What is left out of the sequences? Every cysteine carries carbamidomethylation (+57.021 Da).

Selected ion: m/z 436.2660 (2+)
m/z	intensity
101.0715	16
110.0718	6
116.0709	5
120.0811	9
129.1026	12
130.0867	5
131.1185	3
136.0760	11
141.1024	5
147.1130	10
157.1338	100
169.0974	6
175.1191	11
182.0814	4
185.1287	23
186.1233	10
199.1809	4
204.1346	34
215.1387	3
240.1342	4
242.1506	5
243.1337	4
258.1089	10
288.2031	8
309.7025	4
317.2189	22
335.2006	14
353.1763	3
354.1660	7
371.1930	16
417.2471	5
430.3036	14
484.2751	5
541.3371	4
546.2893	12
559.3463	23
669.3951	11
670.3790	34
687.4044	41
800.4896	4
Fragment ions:
147.11 → y1
204.13 → y2
317.22 → y3
430.30 → y4
559.35 → y5
687.40 → y6
800.49 → y7
185.13 → b2
129.10 → y1-H2O
130.09 → y1-NH3
186.12 → y2-H2O
541.34 → y5-H2O
669.40 → y6-H2O
670.38 → y6-NH3
335.20 → y6-H2O++
157.13 → a2
215.14 → internal EL-CO
242.15 → internal LQ
243.13 → internal EL
258.11 → internal QE
371.19 → internal LQE
484.28 → internal LQEL
101.07 → Q immonium
Best hit: ALQELLGK [possible, 45%] or ALQEILGK [possible, 45%]
The sequence fits with Ile and with Leu.
Observed mass: 870.517 Da

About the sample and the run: Sample conditions: organism: Gallus gallus; fraction: high-pH fraction 7. Proteolytic enzyme: trypsin. Note that the data were acquired on Q Exactive with HCD fragmentation.